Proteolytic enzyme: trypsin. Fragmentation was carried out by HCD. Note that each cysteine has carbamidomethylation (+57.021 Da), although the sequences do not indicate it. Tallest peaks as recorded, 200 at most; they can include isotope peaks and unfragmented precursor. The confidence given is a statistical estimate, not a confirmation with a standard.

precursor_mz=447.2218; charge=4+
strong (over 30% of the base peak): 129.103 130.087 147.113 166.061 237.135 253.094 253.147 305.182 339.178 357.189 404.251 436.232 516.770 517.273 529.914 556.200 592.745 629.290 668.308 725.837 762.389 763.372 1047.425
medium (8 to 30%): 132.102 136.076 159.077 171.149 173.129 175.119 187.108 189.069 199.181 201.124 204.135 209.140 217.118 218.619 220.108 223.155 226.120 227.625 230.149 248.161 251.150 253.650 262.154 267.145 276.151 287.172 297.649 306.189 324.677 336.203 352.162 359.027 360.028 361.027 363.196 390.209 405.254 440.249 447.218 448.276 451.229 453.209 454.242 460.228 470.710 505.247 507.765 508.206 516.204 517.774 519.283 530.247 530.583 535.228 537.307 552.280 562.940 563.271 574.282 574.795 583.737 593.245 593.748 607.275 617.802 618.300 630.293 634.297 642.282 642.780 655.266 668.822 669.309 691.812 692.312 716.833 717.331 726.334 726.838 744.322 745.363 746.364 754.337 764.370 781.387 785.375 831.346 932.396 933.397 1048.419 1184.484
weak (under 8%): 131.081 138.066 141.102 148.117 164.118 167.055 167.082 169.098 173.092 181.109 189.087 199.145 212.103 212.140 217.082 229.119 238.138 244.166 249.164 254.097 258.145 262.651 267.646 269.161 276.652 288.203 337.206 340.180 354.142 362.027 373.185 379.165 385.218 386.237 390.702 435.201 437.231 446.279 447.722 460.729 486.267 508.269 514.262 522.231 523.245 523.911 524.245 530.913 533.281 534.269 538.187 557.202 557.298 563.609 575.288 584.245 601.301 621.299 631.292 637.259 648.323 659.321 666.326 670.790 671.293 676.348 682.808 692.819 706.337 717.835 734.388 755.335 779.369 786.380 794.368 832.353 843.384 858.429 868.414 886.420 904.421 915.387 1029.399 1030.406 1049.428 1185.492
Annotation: 147.113 -> y1+ +K | 248.161 -> y2+ +T | 305.182 -> y3+ +G | 404.251 -> y4+ +V | 519.283 -> y5+ +D | 648.323 -> y6+ +E | 460.228 -> y8++ +RD | 516.770 -> y9++ +L | 574.282 -> y10++ +D | 617.802 -> y11++ +S | 725.837 -> y13++ +DT | 794.368 -> y14++ +H | 529.914 -> y14+++ | 562.940 -> y15+++ +V | 199.145 -> b2+ +VV | 336.203 -> b3+ +H | 451.229 -> b4+ +D | 226.120 -> b4++ | 552.280 -> b5+ +T | 754.337 -> b7+ +SD | 634.297 -> b11++ | 691.812 -> b12++ +D | 129.103 -> y1-H2O+ | 130.087 -> y1-NH3+ | 230.149 -> y2-H2O+ | 287.172 -> y3-H2O+ | 386.237 -> y4-H2O+ | 507.765 -> y9-H2O++ | 659.321 -> y12-H2O++ | 716.833 -> y13-H2O++ | 717.331 -> y13-NH3++ | 534.269 -> b5-H2O+ | 621.299 -> b6-H2O+ | 682.808 -> b12-H2O++ | 171.149 -> a2+ | 447.218 -> precursor++++ | 258.145 -> internal-VGT | 352.162 -> internal-VHD | 354.142 -> internal-HDT | 385.218 -> internal-DLR | 453.209 -> internal-VHDT | 514.262 -> internal-LRDE | 516.204 -> internal-RDED | 148.117 -> y1+ iso1 | 249.164 -> y2+ iso1 | 337.206 -> b3+ iso1 | 405.254 -> y4+ iso1 | 460.729 -> y8++ iso1 | 508.269 -> y9-H2O++ iso1 | 517.273 -> y9++ iso1 | 517.774 -> y9++ iso2 | 530.247 -> y14+++ iso1 | 530.583 -> y14+++ iso2 | 530.913 -> y14+++ iso3 | 563.271 -> y15+++ iso1 | 563.609 -> y15+++ iso2 | 618.300 -> y11++ iso1 | 692.312 -> b12++ iso1 | 692.819 -> b12++ iso2 | 717.835 -> y13-NH3++ iso1 | 726.334 -> y13++ iso1 | 726.838 -> y13++ iso2 | 755.335 -> b7+ iso1
Potential peptides:
* VVHDTSDLRDEDVGTK (confidence 99%)
Modified residues: none
Theoretical neutral mass: 1784.8541 Da
Precursor mass error: +2.2 ppm
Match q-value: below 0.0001
Order taken from the database: R9-D10